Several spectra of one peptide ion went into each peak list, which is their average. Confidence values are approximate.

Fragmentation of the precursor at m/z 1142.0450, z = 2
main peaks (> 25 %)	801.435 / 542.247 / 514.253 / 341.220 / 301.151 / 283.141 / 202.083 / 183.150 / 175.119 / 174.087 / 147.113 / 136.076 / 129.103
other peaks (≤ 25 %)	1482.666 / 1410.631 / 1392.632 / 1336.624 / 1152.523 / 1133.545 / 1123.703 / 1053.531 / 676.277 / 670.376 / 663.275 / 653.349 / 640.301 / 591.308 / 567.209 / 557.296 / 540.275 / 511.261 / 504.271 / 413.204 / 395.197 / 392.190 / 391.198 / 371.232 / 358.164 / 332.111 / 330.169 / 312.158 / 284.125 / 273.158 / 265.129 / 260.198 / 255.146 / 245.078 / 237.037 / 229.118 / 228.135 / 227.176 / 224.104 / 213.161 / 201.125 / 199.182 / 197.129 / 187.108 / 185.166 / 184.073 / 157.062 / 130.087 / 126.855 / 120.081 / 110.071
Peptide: NSVIDEVVVC(cam)DTIPLSDEIK with a potassium ion in place of a proton (+37.956 Da); the site is not settled
Chance of being right: 0.90
Source protein: Ribose-phosphate pyrophosphokinase (prs, P0A717) | Location: 263-282
Peaks accounted for:
- 129.103: y_1-H2O
- 130.087: y_1-NH3
- 147.113: y_1
- 174.087: a_2
- 184.073: b_2-H2O
- 185.166: int(VI-CO)
- 187.108: int(SV)
- 201.125: int(LS)
- 202.083: b_2
- 213.161: int(VI)
- 229.118: int(EV)
- 245.078: int(DE)
- 260.198: y_2
- 273.158: a_3
- 283.141: b_3-H2O
- 284.125: b_3-NH3
- 301.151: b_3
- 312.158: int(DTI-H2O)
- 330.169: int(DTI)
- 332.111: int(SDE)
- 358.164: int(DEI)
- 371.232: y_3-H2O
- 413.204: int(PLSD)
- 504.271: y_4
- 542.247: int(PLSDE)
- 557.296: y_10-NH3 2+
- 567.209: b_5
- 591.308: y_5
- 801.435: y_7
- 1133.545: precursor-NH3 2+
- 1482.666: b_13

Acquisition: Sample: Escherichia coli. The peptide ions were fragmented by HCD.